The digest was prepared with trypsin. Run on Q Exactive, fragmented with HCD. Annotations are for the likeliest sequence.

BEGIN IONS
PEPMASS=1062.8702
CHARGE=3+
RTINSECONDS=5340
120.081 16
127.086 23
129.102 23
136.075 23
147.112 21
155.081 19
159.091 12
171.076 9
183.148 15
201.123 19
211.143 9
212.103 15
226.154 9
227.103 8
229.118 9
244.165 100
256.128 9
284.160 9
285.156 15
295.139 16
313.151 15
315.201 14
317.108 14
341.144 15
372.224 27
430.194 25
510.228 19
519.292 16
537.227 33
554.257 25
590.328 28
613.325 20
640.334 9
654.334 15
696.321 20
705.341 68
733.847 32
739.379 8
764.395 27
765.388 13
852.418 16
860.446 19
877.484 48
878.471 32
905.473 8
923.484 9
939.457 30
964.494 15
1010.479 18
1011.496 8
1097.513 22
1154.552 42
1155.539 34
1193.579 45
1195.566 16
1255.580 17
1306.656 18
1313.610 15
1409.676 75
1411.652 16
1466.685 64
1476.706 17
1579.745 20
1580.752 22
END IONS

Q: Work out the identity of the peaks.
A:
y1 +K: 147.11
y2 +P: 244.17
y3 +A: 315.20
y4 +G: 372.22
y5 +F: 519.29
y6 +A: 590.33
y8 +FD: 852.42
y9 +S: 939.46
y10 +A: 1010.48
y11 +S: 1097.51
y12 +G: 1154.55
y13 +T: 1255.58
y15 +PG: 1409.68
y15++: 705.34
y16 +G: 1466.69
y16++: 733.85
y17 +I: 1579.75
b6: 554.26
b8 +PL: 764.40
b9 +L: 877.48
b10 +S: 964.49
b13 +GGD: 1193.58
b14 +L: 1306.66
y2-H2O: 226.15
y15-H2O++: 696.32
b6-NH3: 537.23
b9-NH3: 860.45
b16-H2O: 1476.71
a2: 129.10
int(GP-CO): 127.09
int(GP): 155.08
int(PL-CO): 183.15
int(LS): 201.12
int(PL): 211.14
int(NP): 212.10
int(PE): 227.10
int(DL): 229.12
int(PGT): 256.13
int(GPGT): 313.15
int(SGGD): 317.11
int(PEN): 341.14
imm F: 120.08
y17 isotope: 1580.75

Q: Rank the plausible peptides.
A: VGGPENPLLSGGDLSTIIGPGTGSASFDAFGAPK
Confidence: 0.99

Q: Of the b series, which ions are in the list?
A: b6, b8, b9, b10, b13 and b14.

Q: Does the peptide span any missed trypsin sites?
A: Missed sites: 0.

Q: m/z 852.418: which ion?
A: The peak at m/z 852.418 is the ion y8, which here means the last 8 residues (FDAFGAPK), charge 1+.